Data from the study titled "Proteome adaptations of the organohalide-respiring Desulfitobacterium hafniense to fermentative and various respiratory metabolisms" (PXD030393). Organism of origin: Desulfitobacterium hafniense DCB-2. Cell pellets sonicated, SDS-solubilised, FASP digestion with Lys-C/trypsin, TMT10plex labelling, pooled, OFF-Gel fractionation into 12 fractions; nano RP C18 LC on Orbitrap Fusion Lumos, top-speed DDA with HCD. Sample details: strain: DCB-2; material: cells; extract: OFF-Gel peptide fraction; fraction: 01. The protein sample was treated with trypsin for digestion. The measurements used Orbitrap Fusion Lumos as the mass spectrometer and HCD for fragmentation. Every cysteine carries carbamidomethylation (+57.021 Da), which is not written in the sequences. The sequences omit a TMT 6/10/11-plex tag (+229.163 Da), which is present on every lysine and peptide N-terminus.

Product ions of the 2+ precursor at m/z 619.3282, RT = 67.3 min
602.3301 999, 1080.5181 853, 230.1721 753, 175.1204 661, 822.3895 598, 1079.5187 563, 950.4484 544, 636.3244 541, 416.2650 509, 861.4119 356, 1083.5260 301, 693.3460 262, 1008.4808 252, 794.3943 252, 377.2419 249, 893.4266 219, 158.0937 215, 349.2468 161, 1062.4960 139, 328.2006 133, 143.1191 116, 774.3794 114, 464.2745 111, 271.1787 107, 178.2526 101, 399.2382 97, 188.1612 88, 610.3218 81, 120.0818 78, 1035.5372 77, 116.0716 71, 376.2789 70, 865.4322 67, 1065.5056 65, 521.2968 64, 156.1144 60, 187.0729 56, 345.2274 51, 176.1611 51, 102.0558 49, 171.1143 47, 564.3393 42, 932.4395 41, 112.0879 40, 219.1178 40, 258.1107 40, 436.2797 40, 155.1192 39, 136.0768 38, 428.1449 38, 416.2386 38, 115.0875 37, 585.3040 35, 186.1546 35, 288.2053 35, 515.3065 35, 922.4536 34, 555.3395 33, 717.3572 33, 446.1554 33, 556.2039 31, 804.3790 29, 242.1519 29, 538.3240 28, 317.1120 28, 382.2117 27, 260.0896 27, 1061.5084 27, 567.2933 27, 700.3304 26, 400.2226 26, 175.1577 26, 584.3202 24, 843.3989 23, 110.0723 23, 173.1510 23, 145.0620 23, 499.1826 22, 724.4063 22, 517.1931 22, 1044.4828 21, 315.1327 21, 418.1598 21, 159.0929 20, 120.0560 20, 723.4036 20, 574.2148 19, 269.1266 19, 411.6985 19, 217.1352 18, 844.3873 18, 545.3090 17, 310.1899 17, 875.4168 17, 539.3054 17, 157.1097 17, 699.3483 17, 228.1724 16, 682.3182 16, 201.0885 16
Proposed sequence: FSGN[Deamidated]GEAGLR
P(correct): 0.99
Modified residues: deamidation on N4 | Share of listed intensity explained: 69% | Bond coverage: 9 of 9 | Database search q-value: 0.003 | Protein's organism: Desulfitobacterium hafniense | Precursor neutral mass: 1236.642 Da | Order not fixed by the main ion series: none
Interpreted peaks:
602.33: y6
230.17: tag ion
175.12: y1
822.39: b6
950.45: b8
636.32: b4
416.27: y4
861.41: y9
693.35: b5
794.39: a6
377.24: b1
893.43: b7
158.09: y1-NH3
349.25: a1
328.20: y3-NH3
143.12: int GL-CO
774.38: y8
464.27: b2
271.18: y2-NH3
399.24: y4-NH3
610.32: prec-H2O++
120.08: imm(F)
865.43: a7
521.30: b3
187.07: int GE
345.23: y3
102.06: imm(E)
171.11: int GL
932.44: b8-H2O
112.09: imm(R-NH3)
258.11: int GEA
436.28: a2
585.30: y6-NH3
288.21: y2
922.45: a8
717.36: y7
804.38: b6-H2O
242.15: int AGL
317.11: int SGN[Deamidated]G
260.09: int SGN[Deamidated]
700.33: y7-NH3
584.32: y6-H2O
843.40: y9-H2O
145.06: int SG
315.13: int GEAG
844.39: y9-NH3
545.31: y5
875.42: b7-H2O
157.11: y1-H2O
699.35: y7-H2O
201.09: int EA